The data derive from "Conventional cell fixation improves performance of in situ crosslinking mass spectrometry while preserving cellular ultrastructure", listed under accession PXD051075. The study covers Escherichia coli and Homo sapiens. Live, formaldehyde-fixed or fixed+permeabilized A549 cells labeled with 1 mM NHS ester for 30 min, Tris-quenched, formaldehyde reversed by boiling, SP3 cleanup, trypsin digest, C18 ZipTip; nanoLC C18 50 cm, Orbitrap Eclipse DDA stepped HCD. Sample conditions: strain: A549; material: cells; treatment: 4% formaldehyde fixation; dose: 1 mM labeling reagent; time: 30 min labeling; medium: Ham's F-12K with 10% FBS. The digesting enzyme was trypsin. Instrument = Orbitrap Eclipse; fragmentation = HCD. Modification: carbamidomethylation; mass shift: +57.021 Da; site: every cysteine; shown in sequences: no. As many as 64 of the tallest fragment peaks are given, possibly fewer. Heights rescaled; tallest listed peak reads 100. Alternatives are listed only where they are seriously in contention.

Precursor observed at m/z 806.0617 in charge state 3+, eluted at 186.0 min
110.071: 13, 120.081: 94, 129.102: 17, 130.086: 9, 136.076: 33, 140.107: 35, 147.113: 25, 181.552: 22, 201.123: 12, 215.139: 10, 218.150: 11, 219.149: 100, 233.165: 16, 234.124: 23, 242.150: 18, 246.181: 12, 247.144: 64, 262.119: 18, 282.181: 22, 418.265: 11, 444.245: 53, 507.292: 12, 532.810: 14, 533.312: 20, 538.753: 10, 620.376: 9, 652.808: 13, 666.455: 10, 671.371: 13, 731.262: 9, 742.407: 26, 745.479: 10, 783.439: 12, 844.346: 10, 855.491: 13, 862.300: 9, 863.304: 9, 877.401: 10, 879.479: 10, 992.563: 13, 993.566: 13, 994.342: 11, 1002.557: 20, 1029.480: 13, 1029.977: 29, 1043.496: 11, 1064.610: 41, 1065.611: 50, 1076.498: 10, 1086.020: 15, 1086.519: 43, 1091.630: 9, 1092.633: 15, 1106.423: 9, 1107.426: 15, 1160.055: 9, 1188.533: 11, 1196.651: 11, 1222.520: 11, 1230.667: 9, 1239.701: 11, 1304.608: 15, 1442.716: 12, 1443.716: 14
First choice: VFITDDFHDMMPK(prop)YLNFVK
Chance of being right: 0.40
Other contenders: none of these - 0.60
Observed mass: 2415.163 Da
Matched peaks: 110.07 -> Imm-H, 120.08 -> Imm-F, 129.10 -> y(1)-H2O+, 130.09 -> y(1)-NH3+, 136.08 -> Imm-Y, 147.11 -> y(1)+, 219.15 -> a(2)+, 246.18 -> y(2)+, 247.14 -> b(2)+, 507.29 -> y(4)+, 532.81 -> y(8)++, 620.38 -> y(5)+, 783.44 -> y(6)+, 1064.61 -> y(8)+, 1065.61 -> y(8)+ M+1